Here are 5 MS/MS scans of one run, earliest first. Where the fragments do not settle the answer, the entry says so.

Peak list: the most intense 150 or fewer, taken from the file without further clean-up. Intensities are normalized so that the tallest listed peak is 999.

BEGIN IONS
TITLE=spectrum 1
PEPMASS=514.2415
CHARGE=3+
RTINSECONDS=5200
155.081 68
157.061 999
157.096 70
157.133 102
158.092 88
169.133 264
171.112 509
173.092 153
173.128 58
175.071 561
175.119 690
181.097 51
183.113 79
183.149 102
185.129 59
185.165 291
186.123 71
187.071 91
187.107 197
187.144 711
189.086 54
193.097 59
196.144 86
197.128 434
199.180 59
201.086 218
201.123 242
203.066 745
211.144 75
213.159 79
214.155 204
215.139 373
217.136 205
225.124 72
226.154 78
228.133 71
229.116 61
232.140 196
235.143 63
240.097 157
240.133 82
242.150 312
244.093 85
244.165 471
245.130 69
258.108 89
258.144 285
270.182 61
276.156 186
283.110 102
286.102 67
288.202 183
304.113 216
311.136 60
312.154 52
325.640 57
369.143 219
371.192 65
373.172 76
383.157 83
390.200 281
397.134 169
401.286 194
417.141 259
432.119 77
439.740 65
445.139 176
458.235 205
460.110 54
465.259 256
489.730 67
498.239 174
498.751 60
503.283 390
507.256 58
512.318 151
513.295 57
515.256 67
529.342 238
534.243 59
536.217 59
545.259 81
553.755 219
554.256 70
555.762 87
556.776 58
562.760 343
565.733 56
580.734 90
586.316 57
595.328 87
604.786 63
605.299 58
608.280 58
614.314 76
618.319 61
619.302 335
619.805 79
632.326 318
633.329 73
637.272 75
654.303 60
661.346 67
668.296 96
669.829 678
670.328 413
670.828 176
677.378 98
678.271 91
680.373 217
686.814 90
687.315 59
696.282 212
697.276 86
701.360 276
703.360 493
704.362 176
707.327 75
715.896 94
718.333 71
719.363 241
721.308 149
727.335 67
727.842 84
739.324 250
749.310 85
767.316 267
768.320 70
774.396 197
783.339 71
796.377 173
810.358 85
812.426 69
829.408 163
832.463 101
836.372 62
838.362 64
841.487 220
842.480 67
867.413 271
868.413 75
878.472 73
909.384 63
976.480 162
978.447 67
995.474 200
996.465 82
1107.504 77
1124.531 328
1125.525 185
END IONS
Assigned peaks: none
Top candidate: unidentified

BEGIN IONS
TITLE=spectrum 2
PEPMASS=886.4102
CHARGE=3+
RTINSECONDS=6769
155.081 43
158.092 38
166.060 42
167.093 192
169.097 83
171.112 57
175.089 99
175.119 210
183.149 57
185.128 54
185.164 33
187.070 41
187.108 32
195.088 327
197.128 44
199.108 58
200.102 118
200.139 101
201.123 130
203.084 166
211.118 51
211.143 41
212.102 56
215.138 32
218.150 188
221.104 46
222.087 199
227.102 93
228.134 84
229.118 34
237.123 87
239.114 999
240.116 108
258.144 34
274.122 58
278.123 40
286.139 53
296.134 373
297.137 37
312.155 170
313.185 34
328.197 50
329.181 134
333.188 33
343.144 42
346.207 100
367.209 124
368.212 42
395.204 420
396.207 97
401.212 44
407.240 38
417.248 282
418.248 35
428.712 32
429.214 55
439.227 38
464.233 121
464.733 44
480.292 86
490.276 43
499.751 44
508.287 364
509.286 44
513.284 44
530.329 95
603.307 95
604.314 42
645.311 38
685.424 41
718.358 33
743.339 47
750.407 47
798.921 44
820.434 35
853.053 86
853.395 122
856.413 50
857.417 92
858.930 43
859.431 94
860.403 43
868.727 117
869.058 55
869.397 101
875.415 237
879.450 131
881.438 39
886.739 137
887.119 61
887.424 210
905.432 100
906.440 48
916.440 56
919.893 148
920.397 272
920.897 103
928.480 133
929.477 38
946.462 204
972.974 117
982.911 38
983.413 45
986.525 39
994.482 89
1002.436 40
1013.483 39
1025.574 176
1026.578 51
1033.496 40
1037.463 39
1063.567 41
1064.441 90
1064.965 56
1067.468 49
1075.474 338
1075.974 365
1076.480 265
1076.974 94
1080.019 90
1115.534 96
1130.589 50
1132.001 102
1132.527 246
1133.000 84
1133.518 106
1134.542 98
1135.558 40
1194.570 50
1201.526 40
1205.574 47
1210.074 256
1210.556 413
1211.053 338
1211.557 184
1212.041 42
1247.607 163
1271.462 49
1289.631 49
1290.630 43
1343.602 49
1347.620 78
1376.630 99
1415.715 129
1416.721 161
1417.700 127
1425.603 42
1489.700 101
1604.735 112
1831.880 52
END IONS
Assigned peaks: y2 +AK = 218.150, y3 +Q = 346.207, y4 +A = 417.248, y5 +I = 530.329, y7 +GY = 750.407, y8 +E = 879.450, y9 +D = 994.482, y12 +FSD = 1343.602, y17^2+ = 919.893, y20^2+ +PVD = 1075.474, y21^2+ +L = 1132.001, y23^2+ +GV = 1210.074, b2 +TH = 239.114, b3 +G = 296.134, b4 +V = 395.204, b5 +L = 508.287, b19^2+ = 982.911, b20^2+ +Y = 1064.441, y2-18 = 200.139, y2-17 = 201.123, y3-18 = 328.197, y3-17 = 329.181, y23-17^2+ = 1201.526, b2-18 = 221.104, b3-18 = 278.123, b5-18 = 490.276, b8-18^2+ = 401.212, b23-17^2+ = 1212.041, a2 = 211.118, a4 = 367.209, a5 = 480.292, int PVD = 312.155, int IAQ = 313.185, int HGVL = 407.240, b2 13C = 240.116, b3 13C = 297.137, a4 13C = 368.212, b4 13C = 396.207, y4 13C = 418.248, b5 13C = 509.286, y17^2+ 13C = 920.397, y17^2+ 13C2 = 920.897, b19^2+ 13C = 983.413, y20^2+ 13C = 1075.974, y20^2+ 13C2 = 1076.480, y20^2+ 13C3 = 1076.974
Top candidate: THGVLPVDGPFGDFSDDEGYIAQAK plus a sodium ion in place of a proton (+21.982 Da), site not determined, 90%

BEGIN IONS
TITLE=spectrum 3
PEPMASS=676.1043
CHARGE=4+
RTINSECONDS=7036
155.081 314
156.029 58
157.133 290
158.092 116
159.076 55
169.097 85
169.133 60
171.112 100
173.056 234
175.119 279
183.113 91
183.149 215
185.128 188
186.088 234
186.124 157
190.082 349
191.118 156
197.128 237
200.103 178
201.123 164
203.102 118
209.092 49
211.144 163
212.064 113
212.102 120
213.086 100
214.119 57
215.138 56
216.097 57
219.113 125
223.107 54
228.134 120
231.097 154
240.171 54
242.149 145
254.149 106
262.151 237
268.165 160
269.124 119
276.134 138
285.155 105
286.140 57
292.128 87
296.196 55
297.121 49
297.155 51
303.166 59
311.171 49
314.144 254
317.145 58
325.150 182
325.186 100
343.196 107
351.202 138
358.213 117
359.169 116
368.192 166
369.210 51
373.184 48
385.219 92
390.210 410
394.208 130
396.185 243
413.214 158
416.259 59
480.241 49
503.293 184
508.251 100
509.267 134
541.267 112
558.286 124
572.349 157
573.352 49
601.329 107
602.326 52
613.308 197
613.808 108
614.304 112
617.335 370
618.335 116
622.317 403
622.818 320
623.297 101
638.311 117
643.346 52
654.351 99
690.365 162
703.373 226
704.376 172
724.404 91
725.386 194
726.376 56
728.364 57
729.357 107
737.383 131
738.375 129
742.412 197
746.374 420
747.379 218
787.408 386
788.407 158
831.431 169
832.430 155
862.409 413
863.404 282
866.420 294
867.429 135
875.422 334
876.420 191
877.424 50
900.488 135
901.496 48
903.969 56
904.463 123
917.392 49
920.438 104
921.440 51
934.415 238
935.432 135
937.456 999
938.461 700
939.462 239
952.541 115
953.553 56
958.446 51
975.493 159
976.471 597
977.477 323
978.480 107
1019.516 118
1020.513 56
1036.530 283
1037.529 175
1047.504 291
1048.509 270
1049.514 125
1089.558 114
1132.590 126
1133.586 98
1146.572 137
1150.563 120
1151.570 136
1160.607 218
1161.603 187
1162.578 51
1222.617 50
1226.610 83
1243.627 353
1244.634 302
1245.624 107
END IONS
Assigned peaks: y1 +R = 175.119, y2 +S = 262.151, y3 +Q = 390.210, y4 +I = 503.293, y5 +N = 617.335, y6 +E = 746.374, y7 +E = 875.422, y8 +T = 976.471, y9 +L = 1089.558, y10 +G = 1146.572, y11 +P = 1243.627, y11^2+ = 622.317, b3 +AAV = 242.149, b4 +T = 343.196, b6 +NT = 558.286, b8 +LA = 742.412, b10 +PL = 952.541, y1-17 = 158.092, y3-17 = 373.184, y6-18 = 728.364, y6-17 = 729.357, y11-17 = 1226.610, y11-18^2+ = 613.308, b4-18 = 325.186, b7-17 = 654.351, b8-18 = 724.404, b8-17 = 725.386, int PGL = 268.165, int FAG = 276.134, int TNT = 317.145, int PLF = 358.213, int PGLT = 369.210, y11-18^2+ 13C = 613.808, y11-18^2+ 13C2 = 614.304, y5 13C = 618.335, y11^2+ 13C = 622.818, y6 13C = 747.379, y7 13C = 876.420, y7 13C2 = 877.424, b10 13C = 953.553, y8 13C = 977.477, y8 13C2 = 978.480, y11 13C = 1244.634
Top candidate: AAVTNTLAPLFAGTEPGLTEENIQSR with an M+1 precursor, 99%
Modifications: none | Chemical formula: C117H190N32O41

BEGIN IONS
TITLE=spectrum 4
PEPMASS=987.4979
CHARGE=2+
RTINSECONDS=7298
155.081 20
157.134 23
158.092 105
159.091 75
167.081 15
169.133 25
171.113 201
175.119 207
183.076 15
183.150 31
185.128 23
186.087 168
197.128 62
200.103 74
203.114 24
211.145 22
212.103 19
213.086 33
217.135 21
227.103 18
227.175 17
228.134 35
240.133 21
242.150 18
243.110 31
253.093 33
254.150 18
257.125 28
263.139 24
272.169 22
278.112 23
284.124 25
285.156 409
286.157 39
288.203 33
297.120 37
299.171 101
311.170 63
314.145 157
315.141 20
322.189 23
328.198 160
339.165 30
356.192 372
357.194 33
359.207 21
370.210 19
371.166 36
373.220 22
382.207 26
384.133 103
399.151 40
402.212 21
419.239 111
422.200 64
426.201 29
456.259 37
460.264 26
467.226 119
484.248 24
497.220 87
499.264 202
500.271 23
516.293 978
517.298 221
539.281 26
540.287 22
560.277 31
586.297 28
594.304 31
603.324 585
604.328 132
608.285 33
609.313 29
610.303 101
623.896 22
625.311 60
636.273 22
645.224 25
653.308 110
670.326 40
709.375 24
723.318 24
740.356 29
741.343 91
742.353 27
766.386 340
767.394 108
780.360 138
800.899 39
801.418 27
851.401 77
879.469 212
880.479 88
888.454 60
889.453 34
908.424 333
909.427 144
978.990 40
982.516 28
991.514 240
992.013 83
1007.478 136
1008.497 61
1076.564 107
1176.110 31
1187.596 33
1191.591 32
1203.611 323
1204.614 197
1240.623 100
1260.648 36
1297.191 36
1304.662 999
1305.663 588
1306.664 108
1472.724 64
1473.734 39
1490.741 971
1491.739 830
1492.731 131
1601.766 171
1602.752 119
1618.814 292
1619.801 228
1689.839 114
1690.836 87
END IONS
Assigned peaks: y1 +R = 175.119, y2 +F = 322.189, y3 +P = 419.239, y4 +P = 516.293, y5 +S = 603.324, y6 +Y = 766.386, y7 +L = 879.469, y11 = 1203.611, y12 +T = 1304.662, y13 +W = 1490.741, y14 +Q = 1618.814, y15 +A = 1689.839, b2 +GL = 171.113, b3 +N = 285.156, b4 +A = 356.192, b5 +Q = 484.248, b6 +W = 670.326, y1-17 = 158.092, y3-17 = 402.212, y4-17 = 499.264, y5-17 = 586.297, y13-18 = 1472.724, y14-17 = 1601.766, y14-18^2+ = 800.899, b4-17 = 339.165, b5-17 = 467.226, b6-17 = 653.308, a4 = 328.198, a5 = 456.259, precursor-17^2+ = 978.990, int NA = 186.087, int AQ = 200.103, int LL = 227.175, int LN = 228.134, int LNA = 299.171, int NAQ = 314.145, Imm-W = 159.091, b3 13C = 286.157, b4 13C = 357.194, y4-17 13C = 500.271, y4 13C = 517.298, y5 13C = 604.328, y6 13C = 767.394, y7 13C = 880.479, y11 13C = 1204.614, y12 13C = 1305.663, y12 13C2 = 1306.664, y13-18 13C = 1473.734, y13 13C = 1491.739, y13 13C2 = 1492.731, y15 13C = 1690.836
Top candidate: GLNAQWTD[Dehydrated]GGLLYSPPFR, 85%
Modifications: dehydration on D8 | Chemical formula: C92H132N24O25 | Precursor error: +0.9 ppm

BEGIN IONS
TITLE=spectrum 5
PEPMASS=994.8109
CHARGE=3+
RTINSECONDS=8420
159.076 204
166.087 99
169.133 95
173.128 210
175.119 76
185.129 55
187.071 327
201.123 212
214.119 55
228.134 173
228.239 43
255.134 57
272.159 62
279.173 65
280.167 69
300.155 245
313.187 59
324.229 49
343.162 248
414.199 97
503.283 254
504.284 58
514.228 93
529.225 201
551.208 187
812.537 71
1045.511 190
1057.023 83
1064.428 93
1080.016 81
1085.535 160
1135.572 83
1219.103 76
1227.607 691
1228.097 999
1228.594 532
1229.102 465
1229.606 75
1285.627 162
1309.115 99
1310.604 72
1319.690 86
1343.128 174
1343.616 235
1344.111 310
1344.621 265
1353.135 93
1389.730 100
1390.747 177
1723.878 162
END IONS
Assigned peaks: none
Top candidate: unknown

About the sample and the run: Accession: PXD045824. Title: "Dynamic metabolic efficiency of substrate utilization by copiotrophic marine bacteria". Species in the dataset: Alteromonas macleodii and Ruegeria pomeroyi DSS-3. Recorded for this sample: strain: DSS-3; material: cells; medium: acetate. The peptides come from proteins digested with trypsin. Acquisition was done on Orbitrap Fusion.